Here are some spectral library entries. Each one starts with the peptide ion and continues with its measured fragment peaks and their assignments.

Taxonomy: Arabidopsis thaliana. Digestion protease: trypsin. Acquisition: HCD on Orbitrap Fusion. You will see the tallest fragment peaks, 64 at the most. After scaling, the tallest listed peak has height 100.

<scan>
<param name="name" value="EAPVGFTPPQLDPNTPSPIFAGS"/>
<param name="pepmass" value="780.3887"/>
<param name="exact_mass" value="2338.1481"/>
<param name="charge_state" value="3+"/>
<Mz>106.049 120.080 129.065 145.060 163.071 167.081 169.133 181.632 183.148 191.118 197.128 201.086 211.144 212.103 216.097 219.112 234.108 254.149 264.134 280.129 313.150 323.171 351.202 358.211 363.166 367.234 373.223 379.197 381.177 395.229 401.220 424.218 454.231 479.222 484.255 497.235 502.266 542.302 551.282 555.288 573.303 591.312 601.299 613.331 652.333 684.338 689.364 690.350 702.346 707.371 708.362 757.385 763.381 775.395 819.421 837.427 854.440 863.425 1024.522 1029.498 1047.506 1048.506 1052.534 1257.641</Mz>
<I>10.6 45.2 7.2 25.8 21.4 6.1 20.2 15.2 17.3 14.3 10.9 8.5 16.2 11.9 25.6 17.4 6.7 13.5 7.7 8.4 14.1 16.8 6.4 10.2 7.9 9.7 9.4 6.8 9.6 16.1 8.3 6.6 17.4 6.3 13.9 6.7 19.1 6.6 100.0 7.0 12.8 9.5 17.8 10.8 18.5 14.7 10.2 7.4 25.3 11.4 6.5 9.7 7.3 9.5 7.8 6.9 7.4 14.5 6.3 10.4 8.3 8.4 12.2 8.0</I>
<label>"y1+" "F immonium" "" "y2-H2O+" "y2+" "" "" "" "" "" "" "b2+" "" "" "y3-H2O+" "" "y3+" "int PVG" "" "b3-H2O+" "int PNT" "int PPQ" "" "int PIF" "y4-H2O+" "" "" "b4-H2O+" "y4+" "int PSPI" "int PVGF" "int TPPQ" "b5+" "" "" "int PNTPS" "int PVGFT" "" "int PPQLD" "" "y6-H2O+" "y6+" "b6+" "int PSPIFA" "" "b7-H2O+" "" "" "b7+" "" "" "y8-H2O+" "" "y8+" "" "" "" "" "b10+" "" "" "" "" ""</label>
</scan>
Confidence in the match: secure

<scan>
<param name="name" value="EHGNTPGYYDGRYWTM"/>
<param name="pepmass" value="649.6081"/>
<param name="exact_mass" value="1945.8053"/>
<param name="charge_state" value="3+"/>
<Mz>110.071 119.049 130.065 133.032 136.075 136.088 150.058 159.091 181.628 190.053 197.104 201.124 221.103 225.098 249.098 251.106 267.109 299.139 306.120 324.131 391.199 392.169 410.180 420.164 438.174 503.202 521.212 529.309 539.221 543.317 563.274 596.240 618.350 657.266 658.255 675.285 676.279 693.297 733.321 765.416 780.349 795.358 803.849 809.346 813.371 825.861 828.368 829.357 835.363 838.348 841.362 856.360 904.460 910.387 928.400 944.412 1022.523 1074.634 1091.463 1130.499 1158.505 1261.544 1311.532 1312.552</Mz>
<I>5.6 4.4 29.6 9.9 100.0 3.9 35.9 12.8 7.9 5.2 3.7 5.6 8.6 11.1 21.4 27.7 29.1 4.5 4.3 7.3 3.7 6.8 4.8 14.1 10.7 12.6 28.9 8.0 24.5 4.5 4.6 4.5 4.5 3.8 4.1 15.5 6.1 30.9 3.7 4.1 3.9 3.8 3.7 4.4 39.8 3.9 10.0 3.9 8.0 7.7 6.5 20.5 7.3 3.7 49.0 4.8 6.4 3.8 35.8 8.5 4.3 4.0 4.3 6.7</I>
<label>"H immonium" "" "" "" "Y immonium" "" "y1+" "W immonium" "" "" "" "" "" "" "b2-H2O+" "y2+" "b2+" "" "b3-H2O+" "b3+" "" "" "a4+" "b4-H2O+" "b4+" "" "b5-H2O+" "" "b5+" "" "int GRYW" "b11++" "" "" "" "b7-H2O+" "" "b7+" "" "" "" "y6-H2O+" "" "" "y6+" "" "a8+" "" "" "b8-H2O+" "" "b8+" "" "y7-H2O+" "y7+" "" "" "" "y8+" "" "" "" "" ""</label>
</scan>
Confidence in the match: secure

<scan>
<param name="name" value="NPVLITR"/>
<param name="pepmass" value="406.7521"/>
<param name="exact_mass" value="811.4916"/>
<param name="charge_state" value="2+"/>
<Mz>72.080 83.060 84.044 86.096 87.055 96.336 104.052 106.050 129.055 136.075 147.112 169.134 175.119 181.619 181.638 184.107 185.165 195.076 197.128 212.104 252.134 259.139 276.167 277.118 292.202 294.144 306.197 311.173 320.197 354.724 389.251 389.728 397.740 472.261 502.335 584.376 601.405 611.387 684.432</Mz>
<I>14.1 7.4 8.4 36.3 6.8 4.9 10.2 11.4 4.9 7.4 6.4 24.3 32.6 9.9 8.5 6.0 7.6 13.2 14.1 8.0 14.6 13.8 45.2 15.1 5.3 18.4 11.5 8.3 42.7 10.3 59.6 70.4 11.4 6.6 100.0 6.0 37.3 8.6 12.9</I>
<label>"V immonium" "" "" "L/I immonium" "a1+" "" "" "" "" "" "" "int PV-CO" "y1+" "" "" "a2+" "" "b2-NH3+" "int PV" "b2+" "" "y2-NH3+" "y2+" "" "y5-H2O++" "b3-NH3+" "" "b3+" "" "" "y3+" "" "" "" "y4+" "y5-NH3+" "y5+" "" ""</label>
</scan>
Confidence in the match: secure

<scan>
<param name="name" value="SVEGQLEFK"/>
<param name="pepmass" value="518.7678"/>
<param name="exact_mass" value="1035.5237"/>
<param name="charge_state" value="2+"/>
<Mz>84.044 84.081 86.096 87.055 101.071 102.055 105.065 110.071 114.091 120.081 129.066 129.102 130.050 147.076 147.112 159.113 165.973 173.128 175.119 181.627 186.087 187.108 201.124 203.133 216.097 225.098 229.116 243.134 276.171 283.106 283.860 288.204 294.182 297.120 304.337 315.130 365.182 389.251 405.214 409.218 409.722 410.196 423.225 428.216 430.226 522.216 536.309 539.245 557.260 608.999 650.357 651.371 704.315 707.386 708.388 721.390 819.421 832.421 835.447 836.449 850.433 899.446 906.455 923.480</Mz>
<I>6.3 1.6 22.3 3.9 7.1 4.5 2.0 3.8 4.7 3.6 1.9 4.6 2.8 3.6 4.7 100.0 1.6 6.8 3.8 6.4 4.0 24.3 4.2 1.8 2.2 1.7 2.1 2.5 2.0 1.6 1.6 2.7 14.2 9.1 1.6 6.9 2.0 4.5 7.7 2.3 8.2 2.3 9.4 2.8 1.7 1.6 7.6 2.8 2.3 1.6 2.7 2.5 1.9 5.6 15.6 17.8 2.8 10.9 3.2 10.2 41.3 2.6 1.9 10.1</I>
<label>"E-H2O immonium" "K-NH3 immonium" "L/I immonium" "" "Q immonium" "E immonium" "" "" "" "F immonium" "" "y1-H2O+" "" "" "y1+" "a2+" "" "" "" "" "int GQ" "b2+" "" "" "" "" "" "int LE" "y2-H2O+" "" "" "" "y2+" "int EGQ-H2O" "" "int EGQ" "" "" "y3-H2O+" "" "" "" "y3+" "int EGQL" "" "" "y4+" "" "" "" "" "" "" "" "" "y6+" "" "y7-H2O+" "" "" "y7+" "" "" ""</label>
</scan>
Confidence in the match: secure